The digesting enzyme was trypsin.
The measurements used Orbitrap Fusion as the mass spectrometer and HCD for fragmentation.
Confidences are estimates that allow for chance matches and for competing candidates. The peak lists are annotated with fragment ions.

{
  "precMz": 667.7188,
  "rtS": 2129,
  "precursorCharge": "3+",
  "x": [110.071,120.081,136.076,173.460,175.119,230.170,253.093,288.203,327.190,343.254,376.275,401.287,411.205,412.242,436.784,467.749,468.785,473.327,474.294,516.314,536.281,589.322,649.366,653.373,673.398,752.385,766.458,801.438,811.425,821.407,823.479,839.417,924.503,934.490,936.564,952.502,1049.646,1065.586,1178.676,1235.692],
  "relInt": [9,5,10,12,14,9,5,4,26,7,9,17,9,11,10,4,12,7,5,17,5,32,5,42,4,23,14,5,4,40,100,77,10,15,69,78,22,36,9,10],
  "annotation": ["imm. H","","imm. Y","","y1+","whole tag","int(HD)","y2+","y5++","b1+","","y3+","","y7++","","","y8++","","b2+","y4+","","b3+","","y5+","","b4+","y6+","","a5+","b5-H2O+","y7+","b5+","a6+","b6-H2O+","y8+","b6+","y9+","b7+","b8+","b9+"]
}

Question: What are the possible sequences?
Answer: (tmt)-IMDYSLLLGIHDIIR
Probability correct: 99%

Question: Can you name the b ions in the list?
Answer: b1, b2, b3, b4, b5, b6, b7, b8 and b9.

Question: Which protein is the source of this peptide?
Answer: Phosphatidylinositol 5-phosphate 4-kinase type-2 gamma (PIP4K2C, Q8TBX8), residues 278 to 292.